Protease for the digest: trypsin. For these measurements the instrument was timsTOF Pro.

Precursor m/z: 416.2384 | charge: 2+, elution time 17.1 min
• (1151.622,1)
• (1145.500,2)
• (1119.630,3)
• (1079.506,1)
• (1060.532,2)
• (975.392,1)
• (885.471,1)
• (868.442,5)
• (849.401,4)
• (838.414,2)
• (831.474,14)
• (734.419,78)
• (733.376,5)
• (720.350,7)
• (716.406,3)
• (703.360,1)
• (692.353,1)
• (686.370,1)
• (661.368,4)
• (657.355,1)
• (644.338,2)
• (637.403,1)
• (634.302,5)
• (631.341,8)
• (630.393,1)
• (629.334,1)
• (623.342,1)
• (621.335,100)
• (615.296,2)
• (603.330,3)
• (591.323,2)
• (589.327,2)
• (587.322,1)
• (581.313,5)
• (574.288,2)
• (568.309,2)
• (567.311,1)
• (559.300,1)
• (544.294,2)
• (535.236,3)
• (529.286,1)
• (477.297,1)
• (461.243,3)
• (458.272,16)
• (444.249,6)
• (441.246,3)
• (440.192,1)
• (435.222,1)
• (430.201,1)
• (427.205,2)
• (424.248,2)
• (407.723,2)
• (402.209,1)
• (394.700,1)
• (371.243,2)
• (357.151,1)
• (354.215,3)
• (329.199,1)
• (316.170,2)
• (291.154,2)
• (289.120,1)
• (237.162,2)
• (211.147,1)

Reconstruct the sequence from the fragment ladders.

With a charge of 2+, the precursor at m/z 416.2384 amounts to 830.462 Da as a neutral molecule.

y-ion series, C-terminus onward, starting at 19.018 (water plus a proton):
y ion 371.243: +352.225 = residues left unassigned
y ion 458.272: +87.029 = S
y ion 621.335: +163.063 = Y
y ion 734.419: +113.084 = L/I
From the last y ion up to MH+: 97.05 = P

Stepping through the b ions from the N-terminus, beginning from a proton (1.007):
b2 211.147: +210.140 = a gap, perhaps L/I + P
b4 461.243: +250.096 = a gap, perhaps S + Y
b6 657.355: +196.112 = a gap, perhaps P + V
End of the b ladder to MH+ - H2O: 156.10 = R

These singly charged ions give only part of the sequence: PLYS<196.112>R. Read L as L or I.

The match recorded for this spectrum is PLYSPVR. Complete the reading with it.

196.112 Da is PV, whose residues add up to 196.121.
Its calculated mass is 830.465 Da, and the precursor gives 830.462.

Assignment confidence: very high
Annotation: b2 211.15; y3-NH3 354.22; y3 371.24; p-NH3(2+) 407.72; y4-NH3 441.25; y4 458.27; b4 461.24; y5-H2O 603.33; y5 621.34; b6 657.36; y6-H2O 716.41; y6 734.42; p 831.47